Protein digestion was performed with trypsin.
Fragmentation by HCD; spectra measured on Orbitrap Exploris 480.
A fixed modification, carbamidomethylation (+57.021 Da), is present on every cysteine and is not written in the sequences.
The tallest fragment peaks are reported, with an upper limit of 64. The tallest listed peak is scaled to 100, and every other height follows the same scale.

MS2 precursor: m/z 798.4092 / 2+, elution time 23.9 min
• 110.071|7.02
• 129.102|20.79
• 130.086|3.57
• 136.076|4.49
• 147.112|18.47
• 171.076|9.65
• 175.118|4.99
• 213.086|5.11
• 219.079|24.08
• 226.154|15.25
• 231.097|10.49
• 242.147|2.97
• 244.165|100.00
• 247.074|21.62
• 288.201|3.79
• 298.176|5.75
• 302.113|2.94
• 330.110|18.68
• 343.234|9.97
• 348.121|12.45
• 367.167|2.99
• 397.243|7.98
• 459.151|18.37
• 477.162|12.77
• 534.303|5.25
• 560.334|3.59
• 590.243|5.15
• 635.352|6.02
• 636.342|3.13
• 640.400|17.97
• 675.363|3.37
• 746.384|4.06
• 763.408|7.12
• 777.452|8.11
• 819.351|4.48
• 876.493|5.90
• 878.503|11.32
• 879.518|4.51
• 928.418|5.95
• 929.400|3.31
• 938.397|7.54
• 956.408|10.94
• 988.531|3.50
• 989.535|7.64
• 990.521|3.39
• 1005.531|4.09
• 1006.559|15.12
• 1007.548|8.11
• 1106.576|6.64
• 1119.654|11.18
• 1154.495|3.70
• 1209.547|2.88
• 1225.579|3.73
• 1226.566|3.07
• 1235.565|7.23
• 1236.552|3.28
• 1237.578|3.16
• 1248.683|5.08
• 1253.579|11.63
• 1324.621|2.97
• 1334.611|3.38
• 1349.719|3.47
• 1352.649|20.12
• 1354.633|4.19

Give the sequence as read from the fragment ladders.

The precursor ion (m/z 798.4092, charge 2+) has a neutral mass of 1594.804 Da.

Beginning at water plus a proton (19.018), read the y ions from the C-terminus:
y1 147.112: +128.094 = K
y2 244.165: +97.053 = P
y3 343.234: +99.069 = V
y? 640.400: +297.166 = residues not identified by this step
y? 777.452: +137.052 = H
y? 878.503: +101.051 = T
y? 1006.559: +128.056 = Q
y? 1119.654: +113.095 = L/I
y? 1248.683: +129.029 = E
y? 1349.719: +101.036 = T
From the last y ion to the intact peptide (MH+): 246.09 = a gap, perhaps M(+15.99) + V

b series | from N-terminus | start H+ (1.007):
b2 247.074: +246.067 = a gap, perhaps D + M
b3 348.121: +101.047 = T
b4 477.162: +129.041 = E
b5 590.243: +113.081 = L/I
b7 819.351: +229.108 = a gap, perhaps Q + T
b8 956.408: +137.057 = H
b10 1154.495: +198.087 = a gap, perhaps P + T
b11 1253.579: +99.084 = V
b12 1352.649: +99.070 = V
From the end of the b ladder to the whole peptide (MH+, less water): 225.15 = a gap, perhaps K + P

Result: {246.067}TELQTH{198.087}VVPK, incomplete where a mass is shown. L is written for L/I.

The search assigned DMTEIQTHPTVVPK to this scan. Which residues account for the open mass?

DM accounts for the 246.067 gap (calc. 246.067).
PT accounts for the 198.087 gap (calc. 198.100).
The peptide's calculated mass is 1594.802 Da.

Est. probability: 99%
Peak assignments:
110.071 → H immonium
129.102 → y1-H2O
130.086 → y1-NH3
147.112 → y1
213.086 → internal TE-H2O
219.079 → a2
226.154 → y2-H2O
231.097 → internal TE
242.147 → internal IQ
244.165 → y2
247.074 → b2
298.176 → internal PTV
330.110 → b3-H2O
343.234 → y3
348.121 → b3
397.243 → internal PTVV
459.151 → b4-H2O
477.162 → b4
560.334 → y10++
590.243 → b5
640.400 → y6
675.363 → y12++
777.452 → y7
819.351 → b7
878.503 → y8
928.418 → a8
938.397 → b8-H2O
956.408 → b8
989.535 → y9-NH3
1006.559 → y9
1119.654 → y10
1154.495 → b10
1225.579 → a11
1235.565 → b11-H2O
1236.552 → b11-NH3
1248.683 → y11
1253.579 → b11
1334.611 → b12-H2O
1349.719 → y12
1352.649 → b12